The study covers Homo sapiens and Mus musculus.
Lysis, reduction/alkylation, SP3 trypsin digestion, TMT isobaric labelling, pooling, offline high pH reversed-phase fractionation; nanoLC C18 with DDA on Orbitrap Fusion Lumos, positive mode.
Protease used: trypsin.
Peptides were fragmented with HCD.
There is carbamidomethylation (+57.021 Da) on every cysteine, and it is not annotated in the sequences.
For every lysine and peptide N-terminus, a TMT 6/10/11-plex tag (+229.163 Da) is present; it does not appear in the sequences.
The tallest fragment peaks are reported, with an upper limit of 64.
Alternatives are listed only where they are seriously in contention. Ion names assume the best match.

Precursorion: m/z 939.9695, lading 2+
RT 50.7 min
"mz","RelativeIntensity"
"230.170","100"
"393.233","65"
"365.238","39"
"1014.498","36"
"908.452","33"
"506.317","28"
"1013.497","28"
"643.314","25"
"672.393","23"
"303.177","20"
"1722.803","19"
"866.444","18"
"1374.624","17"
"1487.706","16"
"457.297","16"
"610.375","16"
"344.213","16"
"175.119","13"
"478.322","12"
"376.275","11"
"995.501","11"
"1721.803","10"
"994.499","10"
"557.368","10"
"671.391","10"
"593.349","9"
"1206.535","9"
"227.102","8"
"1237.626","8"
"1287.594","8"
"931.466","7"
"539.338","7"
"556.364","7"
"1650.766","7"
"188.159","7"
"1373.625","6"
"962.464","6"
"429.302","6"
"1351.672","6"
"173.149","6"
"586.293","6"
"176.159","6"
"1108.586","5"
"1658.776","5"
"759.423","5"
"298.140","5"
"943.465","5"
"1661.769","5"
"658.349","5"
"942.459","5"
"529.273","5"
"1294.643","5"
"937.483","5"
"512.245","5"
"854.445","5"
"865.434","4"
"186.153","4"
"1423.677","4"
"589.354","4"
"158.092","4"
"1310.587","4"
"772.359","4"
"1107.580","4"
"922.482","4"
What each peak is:
* 230.170 = intact tag
* 393.233 = b1
* 365.238 = a1
* 1014.498 = y11+i
* 506.317 = b2
* 1013.497 = y11
* 643.314 = y7
* 303.177 = y3
* 866.444 = b6
* 175.119 = y1
* 478.322 = a2
* 995.501 = b8+i
* 994.499 = b8
* 593.349 = b3
* 227.102 = internal PE
* 931.466 = precursor-17^2
* 1373.625 = y15
* 586.293 = y6
* 1108.586 = b9+i
* 298.140 = internal PEA
* 943.465 = y10+i
* 942.459 = y10
* 529.273 = y5
* 937.483 = b7
* 512.245 = y5-17
* 158.092 = y1-17
* 772.359 = y8
* 1107.580 = b9
Interpretation: YLSGTDAGLEGGPEAGR, probability 99%
Mods: only the fixed ones | Formula: C77[13C]4H128N21[15N]O29 | Theoretical neutral mass: 1877.9322 Da | Precursor error: -4.1 ppm | Explained intensity: 59% | Protein: BUD13 homolog (Bud13, Q8R149) | Position in protein: 16-32 | Organism: Mus musculus | Residues the ladder does not order: G4-D6, P13-E14, A15-G16